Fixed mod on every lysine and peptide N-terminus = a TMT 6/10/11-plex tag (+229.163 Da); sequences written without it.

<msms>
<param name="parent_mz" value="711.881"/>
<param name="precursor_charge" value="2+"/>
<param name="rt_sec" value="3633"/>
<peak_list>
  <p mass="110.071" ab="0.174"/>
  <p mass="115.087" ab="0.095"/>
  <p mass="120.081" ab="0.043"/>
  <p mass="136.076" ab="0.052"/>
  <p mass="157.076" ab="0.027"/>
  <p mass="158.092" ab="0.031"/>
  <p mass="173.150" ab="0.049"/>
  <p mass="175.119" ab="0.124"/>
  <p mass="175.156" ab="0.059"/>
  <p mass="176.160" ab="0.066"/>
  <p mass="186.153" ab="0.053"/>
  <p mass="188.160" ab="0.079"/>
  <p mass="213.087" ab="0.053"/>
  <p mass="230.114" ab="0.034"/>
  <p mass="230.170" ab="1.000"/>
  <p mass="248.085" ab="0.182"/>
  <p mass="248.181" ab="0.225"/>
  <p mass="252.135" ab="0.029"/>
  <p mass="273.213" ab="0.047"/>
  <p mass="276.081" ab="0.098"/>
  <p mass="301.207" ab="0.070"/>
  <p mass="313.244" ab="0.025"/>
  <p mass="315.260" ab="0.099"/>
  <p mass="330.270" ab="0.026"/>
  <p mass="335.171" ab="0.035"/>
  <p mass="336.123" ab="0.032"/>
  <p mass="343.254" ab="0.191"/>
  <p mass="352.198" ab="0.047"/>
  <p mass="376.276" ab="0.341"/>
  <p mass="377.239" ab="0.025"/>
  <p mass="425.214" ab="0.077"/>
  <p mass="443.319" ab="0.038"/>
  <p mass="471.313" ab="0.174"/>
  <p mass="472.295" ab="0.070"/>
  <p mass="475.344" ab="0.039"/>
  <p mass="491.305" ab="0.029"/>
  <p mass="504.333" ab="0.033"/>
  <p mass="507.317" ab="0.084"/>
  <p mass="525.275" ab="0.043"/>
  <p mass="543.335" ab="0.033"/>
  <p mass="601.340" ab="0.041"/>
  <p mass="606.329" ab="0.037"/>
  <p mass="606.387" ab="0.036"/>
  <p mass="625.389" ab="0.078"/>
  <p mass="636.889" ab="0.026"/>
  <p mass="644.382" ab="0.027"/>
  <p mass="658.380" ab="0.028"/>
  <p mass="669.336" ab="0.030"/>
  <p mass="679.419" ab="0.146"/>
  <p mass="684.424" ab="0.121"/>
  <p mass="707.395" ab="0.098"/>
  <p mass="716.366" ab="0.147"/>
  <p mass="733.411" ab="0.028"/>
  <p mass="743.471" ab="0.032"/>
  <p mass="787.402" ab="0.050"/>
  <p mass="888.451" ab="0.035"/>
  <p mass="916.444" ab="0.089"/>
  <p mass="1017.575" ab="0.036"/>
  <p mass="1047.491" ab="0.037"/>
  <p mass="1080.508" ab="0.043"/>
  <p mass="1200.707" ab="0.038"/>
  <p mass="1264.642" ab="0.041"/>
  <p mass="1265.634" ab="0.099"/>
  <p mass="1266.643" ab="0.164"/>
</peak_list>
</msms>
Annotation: 230.170 is cleaved tag, 315.260 is a1, 343.254 is b1, 376.276 is y1, 472.295 is b2, 507.317 is y2, 601.340 is b3, 707.395 is y4, 716.366 is b4, 787.402 is b5, 888.451 is a6, 916.444 is b6, 1047.491 is b7, 1080.508 is y7
Matches:
- LEEDAEMK | 0.99
Modified residues: only the fixed ones
Calculated mass: 1421.7478 Da
Organism: Homo sapiens

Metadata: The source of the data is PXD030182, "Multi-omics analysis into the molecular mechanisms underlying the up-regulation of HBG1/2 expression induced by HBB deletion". In terms of species, the sample is from Homo sapiens. The sample: strain: HUDEP2; material: cells; mixed conditions: wild type and HBB knockout. Protease used: trypsin. Fragmentation was carried out by HCD, with LTQ Orbitrap as the instrument.